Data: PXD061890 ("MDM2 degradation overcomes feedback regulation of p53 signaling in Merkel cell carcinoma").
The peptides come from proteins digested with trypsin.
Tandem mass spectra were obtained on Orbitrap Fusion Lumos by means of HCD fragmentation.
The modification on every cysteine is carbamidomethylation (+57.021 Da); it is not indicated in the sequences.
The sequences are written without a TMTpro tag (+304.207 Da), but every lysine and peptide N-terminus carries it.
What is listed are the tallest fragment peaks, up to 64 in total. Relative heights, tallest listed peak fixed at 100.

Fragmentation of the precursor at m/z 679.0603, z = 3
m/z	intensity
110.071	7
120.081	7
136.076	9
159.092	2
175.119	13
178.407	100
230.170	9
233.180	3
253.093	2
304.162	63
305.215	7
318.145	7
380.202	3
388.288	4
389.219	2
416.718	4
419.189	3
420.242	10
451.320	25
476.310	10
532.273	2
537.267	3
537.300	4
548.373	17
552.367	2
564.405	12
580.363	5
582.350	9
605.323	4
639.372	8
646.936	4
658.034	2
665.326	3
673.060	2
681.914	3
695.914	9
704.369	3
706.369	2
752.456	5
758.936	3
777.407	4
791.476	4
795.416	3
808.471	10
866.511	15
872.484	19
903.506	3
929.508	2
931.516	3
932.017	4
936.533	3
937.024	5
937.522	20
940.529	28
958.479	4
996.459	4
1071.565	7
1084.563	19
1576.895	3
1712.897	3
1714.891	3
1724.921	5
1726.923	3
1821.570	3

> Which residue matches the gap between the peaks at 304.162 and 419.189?
A residue mass of 115.027, that of aspartate (D), matches the observed gap of 115.027.

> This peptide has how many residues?
12 residues long.

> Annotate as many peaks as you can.
m/z 175.12: y1
m/z 304.16: y2
m/z 305.22: tag ion
m/z 419.19: y3
m/z 420.24: b1
m/z 476.31: b3++
m/z 532.27: y4
m/z 582.35: b5++
m/z 639.37: b6++
m/z 673.06: prec-H2O+++
m/z 695.91: b7++
m/z 752.46: b8++
m/z 758.94: y10++
m/z 808.47: y11++
m/z 866.51: b10++
m/z 872.48: y7
m/z 1084.56: y9

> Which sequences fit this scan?
DVKPDNILLDER - 99%

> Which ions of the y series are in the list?
y1, y2, y3, y4, y7, y9, y10 and y11.

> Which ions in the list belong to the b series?
b1, b3, b5, b6, b7, b8 and b10.